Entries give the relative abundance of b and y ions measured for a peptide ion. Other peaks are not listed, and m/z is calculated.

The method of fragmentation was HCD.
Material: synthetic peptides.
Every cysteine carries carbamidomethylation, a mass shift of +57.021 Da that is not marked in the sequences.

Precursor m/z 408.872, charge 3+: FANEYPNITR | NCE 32
175.119 = 68 y1, 219.113 = 40 b2,
276.167 = 23 y2, 300.677 = 36 y5(2+),
333.156 = 72 b3, 389.251 = 60 y3,
462.198 = 49 b4, 503.294 = 92 y4,
600.346 = 100 y5, 625.262 = 6 b5,
763.410 = 8 y6

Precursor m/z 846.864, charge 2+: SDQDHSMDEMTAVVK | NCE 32
147.113 = 78 y1, 203.066 = 8 b2,
246.181 = 100 y2, 331.125 = 5 b3,
345.250 = 32 y3, 416.287 = 20 y4,
446.152 = 9 b4, 517.334 = 15 y5,
523.180 = 15 b9(2+), 583.211 = 43 b5,
588.700 = 13 b10(2+), 624.292 = 38 y11(2+),
639.224 = 37 b11(2+), 648.375 = 10 y6,
670.243 = 31 b6, 674.743 = 18 b12(2+),
681.805 = 10 y12(2+), 745.834 = 19 y13(2+),
777.417 = 12 y7, 801.283 = 12 b7,
803.348 = 7 y14(2+), 892.444 = 16 y8,
916.310 = 35 b8, 1023.485 = 28 y9,
1045.353 = 56 b9, 1110.517 = 51 y10,
1176.393 = 29 b10, 1247.576 = 14 y11,
1277.441 = 14 b11, 1348.478 = 57 b12,
1362.603 = 8 y12, 1447.546 = 40 b13,
1546.615 = 9 b14

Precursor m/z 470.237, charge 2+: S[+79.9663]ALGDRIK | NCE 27
147.113 = 23 y1, 239.043 = 5 b2,
260.197 = 5 y2, 351.219 = 36 y6(2+),
352.127 = 10 b3, 386.737 = 16 y7(2+),
416.298 = 7 y3, 531.325 = 8 y4,
588.346 = 100 y5, 701.430 = 23 y6

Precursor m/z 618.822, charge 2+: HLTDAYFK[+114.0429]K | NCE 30
147.113 = 14 y1, 251.150 = 100 b2,
352.198 = 7 b3, 389.251 = 31 y2,
467.225 = 10 b4, 536.319 = 21 y3,
538.262 = 9 b5, 545.769 = 2 b8(2+),
699.382 = 11 y4, 701.325 = 14 b6,
770.420 = 22 y5, 848.394 = 15 b7,
885.446 = 15 y6, 986.494 = 96 y7,
1090.532 = 7 b8, 1099.578 = 32 y8

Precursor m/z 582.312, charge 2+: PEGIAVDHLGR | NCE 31
175.119 = 12 y1, 227.103 = 54 b2,
232.140 = 9 y2, 284.124 = 64 b3,
345.224 = 7 y3, 348.693 = 3 y6(2+),
384.212 = 8 y7(2+), 397.208 = 27 b4,
440.754 = 3 y8(2+), 468.245 = 16 b5,
469.264 = 27 y9(2+), 482.283 = 52 y4,
533.786 = 19 y10(2+), 567.314 = 6 b6,
597.310 = 38 y5, 682.341 = 7 b7,
696.379 = 40 y6, 767.416 = 100 y7,
819.400 = 3 b8, 880.500 = 14 y8,
932.484 = 2 b9, 937.521 = 79 y9,
989.505 = 3 b10, 1066.564 = 27 y10

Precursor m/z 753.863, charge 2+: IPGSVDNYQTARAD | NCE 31
205.082 = 2 y2, 211.144 = 4 b2,
268.166 = 2 b3, 355.198 = 2 b4,
361.183 = 3 y3, 432.220 = 4 y4,
454.266 = 1 b5, 533.268 = 7 y5,
569.293 = 2 b6, 651.826 = 3 b12(2+),
661.326 = 10 y6, 687.344 = 2 b13(2+),
697.321 = 100 y13(2+), 824.390 = 7 y7,
938.433 = 13 y8, 974.458 = 1 b9,
1053.460 = 15 y9, 1152.528 = 7 y10,
1239.560 = 5 y11, 1296.582 = 16 y12,
1393.634 = 6 y13

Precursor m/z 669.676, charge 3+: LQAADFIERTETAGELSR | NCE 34
175.119 = 11 y1, 242.150 = 25 b2,
313.187 = 7 b3, 375.235 = 6 y3,
560.291 = 8 y10(2+), 561.299 = 5 y5,
624.813 = 7 y11(2+), 632.336 = 4 y6,
681.355 = 7 y12(2+), 733.384 = 8 y7,
754.889 = 39 y13(2+), 812.402 = 17 y14(2+),
847.921 = 27 y15(2+), 862.427 = 5 y8,
883.439 = 100 y16(2+), 947.469 = 8 y17(2+),
963.474 = 4 y9

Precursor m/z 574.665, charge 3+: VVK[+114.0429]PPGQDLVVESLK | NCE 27
147.113 = 4 y1, 199.144 = 30 b2,
260.197 = 2 y2, 288.174 = 1 y5(2+),
318.197 = 2 b5(2+), 337.708 = 1 y6(2+),
347.229 = 8 y3, 394.250 = 1 y7(2+),
410.737 = 3 b7(2+), 441.282 = 30 b3,
468.251 = 7 b8(2+), 476.271 = 13 y4,
515.793 = 2 y9(2+), 524.793 = 7 b9(2+),
538.335 = 1 b4, 574.327 = 18 b10(2+),
575.340 = 52 y5, 592.830 = 10 y11(2+),
641.356 = 100 y12(2+), 674.408 = 57 y6,
692.409 = 5 b6, 762.425 = 86 y13(2+),
787.492 = 16 y7, 811.959 = 2 y14(2+),
820.468 = 5 b7, 902.519 = 26 y8,
935.495 = 11 b8, 1030.578 = 2 y9,
1048.579 = 6 b9, 1087.599 = 4 y10,
1147.647 = 1 b10, 1184.652 = 14 y11,
1281.705 = 7 y12

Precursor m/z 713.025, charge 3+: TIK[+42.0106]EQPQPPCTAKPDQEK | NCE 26
215.139 = 9 b2, 385.245 = 21 b3,
404.214 = 2 y3, 514.287 = 10 b4,
616.294 = 6 y5, 635.808 = 88 y11(2+),
642.346 = 13 b5, 748.364 = 100 y13(2+),
812.393 = 14 y14(2+), 867.457 = 7 b7,
876.915 = 37 y15(2+), 961.967 = 47 y16(2+),
1270.610 = 18 y11, 1495.721 = 2 y13

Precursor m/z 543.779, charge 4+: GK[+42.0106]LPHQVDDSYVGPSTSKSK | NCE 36
147.113 = 8 y1, 171.113 = 2 b3(2+),
228.134 = 74 b2, 234.145 = 13 y2,
341.218 = 18 b3, 352.198 = 4 b6(2+),
362.240 = 10 y3, 367.706 = 46 y7(2+),
396.217 = 38 y8(2+), 445.751 = 7 y9(2+),
449.272 = 16 y4, 459.246 = 4 b8(2+),
516.759 = 6 b9(2+), 550.320 = 28 y5,
560.275 = 13 b10(2+), 575.330 = 9 b5,
628.312 = 3 y12(2+), 637.352 = 59 y6,
685.825 = 1 y13(2+), 703.389 = 5 b6,
734.404 = 50 y7, 791.426 = 100 y8,
802.457 = 8 b7, 890.494 = 17 y9,
917.484 = 5 b8, 1032.511 = 8 b9,
1053.557 = 3 y10, 1119.543 = 27 b10,
1282.606 = 6 b11

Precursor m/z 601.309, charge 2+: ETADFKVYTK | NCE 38
147.113 = 84 y1, 231.098 = 27 b2,
248.160 = 98 y2, 302.135 = 2 b3,
319.697 = 2 y5(2+), 393.231 = 28 y6(2+),
411.224 = 100 y3, 417.162 = 9 b4,
450.745 = 13 y7(2+), 486.263 = 16 y8(2+),
510.292 = 83 y4, 536.787 = 9 y9(2+),
564.230 = 4 b5, 638.387 = 50 y5,
692.325 = 2 b6, 785.456 = 45 y6,
791.393 = 9 b7, 900.483 = 35 y7,
954.457 = 3 b8, 971.520 = 29 y8,
1055.504 = 1 b9, 1072.567 = 4 y9